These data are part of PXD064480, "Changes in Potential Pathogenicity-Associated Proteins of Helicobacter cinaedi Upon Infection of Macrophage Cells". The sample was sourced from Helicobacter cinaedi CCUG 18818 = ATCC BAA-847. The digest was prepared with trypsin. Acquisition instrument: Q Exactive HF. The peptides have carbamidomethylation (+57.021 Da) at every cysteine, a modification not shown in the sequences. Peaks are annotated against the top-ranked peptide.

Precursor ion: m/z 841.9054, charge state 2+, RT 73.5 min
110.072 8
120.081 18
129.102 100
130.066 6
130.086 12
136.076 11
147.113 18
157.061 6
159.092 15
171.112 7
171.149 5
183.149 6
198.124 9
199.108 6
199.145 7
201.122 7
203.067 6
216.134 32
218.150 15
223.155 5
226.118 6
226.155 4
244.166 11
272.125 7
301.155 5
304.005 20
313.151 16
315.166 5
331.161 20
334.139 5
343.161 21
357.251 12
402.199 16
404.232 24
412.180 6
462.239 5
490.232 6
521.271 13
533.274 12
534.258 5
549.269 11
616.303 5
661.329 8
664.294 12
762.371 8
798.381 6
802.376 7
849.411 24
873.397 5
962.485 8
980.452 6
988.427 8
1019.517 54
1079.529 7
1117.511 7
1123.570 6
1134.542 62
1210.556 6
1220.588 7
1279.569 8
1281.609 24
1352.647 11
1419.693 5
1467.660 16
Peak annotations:
- immonium F, 120.081
- y1-H2O, 129.102
- y1-NH3, 130.086
- y1, 147.113
- immonium W, 159.092
- internal GL, 171.112
- b2-H2O, 198.124
- b2-NH3, 199.108
- y2-NH3, 201.122
- b2, 216.134
- y2, 218.150
- b3-H2O, 313.151
- internal KDA, 315.166
- b3, 331.161
- internal DAF, 334.139
- b4, 402.199
- y3, 404.232
- a5, 521.271
- y4, 533.274
- b5, 549.269
- y5, 661.329
- b6, 664.294
- y6, 762.371
- y14^2+, 798.381
- y7, 849.411
- y8, 962.485
- y9, 1019.517
- y10-NH3, 1117.511
- y10, 1134.542
- b12, 1279.569
- y11, 1281.609
- y12, 1352.647
- y13, 1467.660
Best candidate: SKDAFN(+0.98)GLSTQEWAK
Assignment confidence: confident
Monoisotopic mass: 1681.7948 Da; Precursor mass error: +0.9 ppm; Cleavages seen: 14 of 14; Taxon: Helicobacter cinaedi